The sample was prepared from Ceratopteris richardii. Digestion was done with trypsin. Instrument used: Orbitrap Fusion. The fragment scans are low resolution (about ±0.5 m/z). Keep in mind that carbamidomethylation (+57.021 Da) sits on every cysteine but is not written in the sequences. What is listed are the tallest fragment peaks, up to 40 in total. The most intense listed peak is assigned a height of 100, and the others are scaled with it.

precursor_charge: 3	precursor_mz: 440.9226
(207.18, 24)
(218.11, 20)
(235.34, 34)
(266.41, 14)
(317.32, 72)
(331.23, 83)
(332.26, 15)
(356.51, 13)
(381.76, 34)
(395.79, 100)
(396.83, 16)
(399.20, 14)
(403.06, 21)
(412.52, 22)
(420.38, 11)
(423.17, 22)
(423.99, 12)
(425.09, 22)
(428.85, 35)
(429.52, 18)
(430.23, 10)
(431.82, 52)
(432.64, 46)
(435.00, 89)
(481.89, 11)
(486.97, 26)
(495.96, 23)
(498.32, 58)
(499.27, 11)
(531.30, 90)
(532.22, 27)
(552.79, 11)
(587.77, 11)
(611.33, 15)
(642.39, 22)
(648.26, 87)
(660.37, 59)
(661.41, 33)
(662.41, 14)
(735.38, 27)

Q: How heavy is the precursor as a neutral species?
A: (m/z − 1.00728) × 3 = 1319.746 Da.

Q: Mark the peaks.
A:
218.11	y2
331.23	y3
531.30	y5
266.41	y5++
660.37	y6
412.52	y7++
399.20	b3
498.32	b4
395.79	b6++
495.96	b8++
552.79	b9++
587.77	b10++
642.39	y6-H2O
430.23	b7-H2O++
486.97	b8-H2O++
435.00	parent-H2O+++
499.27	b4 isotope
532.22	y5 isotope
661.41	y6 isotope

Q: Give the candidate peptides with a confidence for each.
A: IREVYESIIAK [0.99]

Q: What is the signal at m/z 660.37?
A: The peak at m/z 660.37 comes from y6, that is, the last 6 residues (ESIIAK), charge 1+.